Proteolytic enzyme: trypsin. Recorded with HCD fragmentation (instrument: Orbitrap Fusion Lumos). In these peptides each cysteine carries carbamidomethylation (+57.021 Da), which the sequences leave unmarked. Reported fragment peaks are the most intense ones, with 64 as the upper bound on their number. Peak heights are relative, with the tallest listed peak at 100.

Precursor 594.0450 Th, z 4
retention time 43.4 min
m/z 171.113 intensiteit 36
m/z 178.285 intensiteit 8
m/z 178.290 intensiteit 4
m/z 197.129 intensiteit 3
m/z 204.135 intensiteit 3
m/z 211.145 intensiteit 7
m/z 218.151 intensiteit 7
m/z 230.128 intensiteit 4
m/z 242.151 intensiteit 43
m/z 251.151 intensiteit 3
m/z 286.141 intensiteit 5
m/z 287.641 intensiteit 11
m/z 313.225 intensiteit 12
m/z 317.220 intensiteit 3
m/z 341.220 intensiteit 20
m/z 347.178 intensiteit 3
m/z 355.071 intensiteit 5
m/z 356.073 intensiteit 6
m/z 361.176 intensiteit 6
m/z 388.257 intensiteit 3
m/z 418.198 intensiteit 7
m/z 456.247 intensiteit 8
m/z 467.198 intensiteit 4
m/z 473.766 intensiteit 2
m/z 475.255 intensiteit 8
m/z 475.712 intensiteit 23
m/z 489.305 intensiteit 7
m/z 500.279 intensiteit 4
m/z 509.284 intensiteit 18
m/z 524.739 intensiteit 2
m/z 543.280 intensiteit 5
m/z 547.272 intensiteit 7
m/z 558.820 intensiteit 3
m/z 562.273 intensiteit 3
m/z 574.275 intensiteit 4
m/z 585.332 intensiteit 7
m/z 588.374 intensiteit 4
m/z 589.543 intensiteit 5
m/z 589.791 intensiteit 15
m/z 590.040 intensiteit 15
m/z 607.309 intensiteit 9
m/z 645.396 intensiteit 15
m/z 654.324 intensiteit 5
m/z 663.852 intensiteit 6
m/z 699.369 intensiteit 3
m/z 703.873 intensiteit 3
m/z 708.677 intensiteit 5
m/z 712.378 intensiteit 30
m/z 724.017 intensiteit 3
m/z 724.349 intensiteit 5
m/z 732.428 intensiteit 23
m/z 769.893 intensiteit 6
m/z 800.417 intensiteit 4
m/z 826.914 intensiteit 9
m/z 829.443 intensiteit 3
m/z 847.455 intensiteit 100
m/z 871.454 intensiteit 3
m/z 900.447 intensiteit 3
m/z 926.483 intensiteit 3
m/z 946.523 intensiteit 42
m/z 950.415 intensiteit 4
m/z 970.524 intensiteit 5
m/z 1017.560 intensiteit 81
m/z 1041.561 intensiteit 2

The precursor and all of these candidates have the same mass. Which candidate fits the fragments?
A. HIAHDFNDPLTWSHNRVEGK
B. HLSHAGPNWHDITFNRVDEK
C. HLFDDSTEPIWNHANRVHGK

HIAHDFNDPLTWSHNRVEGK, choice A. b and y ions matched: 19 for A, 2 for B and 3 for C.

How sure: 99%
Peaks accounted for: 204.135 y2, 230.128 b4(2+), 251.151 b2, 286.141 int(VEG), 287.641 b5(2+), 361.176 b6(2+), 418.198 b7(2+), 467.198 b8-NH3(2+), 475.255 y12(3+), 475.712 b8(2+), 574.275 b5, 589.543 parent-H2O(4+), 589.791 parent-NH3(4+), 590.040 parent-NH3(4+) iso1, 607.309 y10(2+), 663.852 y11(2+), 712.378 y12(2+), 724.017 b18(3+), 724.349 b12(2+), 769.893 y13(2+), 826.914 y14(2+), 900.447 y15(2+), 926.483 y8, 950.415 b8